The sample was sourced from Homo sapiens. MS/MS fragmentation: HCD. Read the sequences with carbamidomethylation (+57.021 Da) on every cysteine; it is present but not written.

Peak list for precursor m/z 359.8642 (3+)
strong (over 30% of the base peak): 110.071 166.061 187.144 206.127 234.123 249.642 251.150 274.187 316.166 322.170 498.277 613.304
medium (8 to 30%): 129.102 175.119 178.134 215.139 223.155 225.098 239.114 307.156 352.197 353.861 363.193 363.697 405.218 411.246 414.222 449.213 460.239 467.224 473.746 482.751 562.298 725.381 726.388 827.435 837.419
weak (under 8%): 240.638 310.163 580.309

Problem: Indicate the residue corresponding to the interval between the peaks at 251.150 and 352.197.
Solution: For a gap of 101.047, the match is threonine (T), with residue mass 101.048.

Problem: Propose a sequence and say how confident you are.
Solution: LHTLDSHVR
ID confidence: 0.99
Could also be: none

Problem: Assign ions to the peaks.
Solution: {"imm H": 110.071, "y1": 175.119, "int TL-CO": 187.144, "y3(2+)": 206.127, "int TL": 215.139, "a2": 223.155, "int SH": 225.098, "int HT": 239.114, "y4-H2O(2+)": 240.638, "y4(2+)": 249.642, "b2": 251.150, "y2": 274.187, "y5(2+)": 307.156, "y8(3+)": 322.170, "b3": 352.197, "precursor-H2O(3+)": 353.861, "y6(2+)": 363.697, "y7-H2O(2+)": 405.218, "y3": 411.246, "y7(2+)": 414.222, "int HTLD": 467.224, "y8-H2O(2+)": 473.746, "y8(2+)": 482.751, "y4": 498.277, "b5-H2O": 562.298, "b5": 580.309, "y5": 613.304, "y6": 726.388, "y7": 827.435}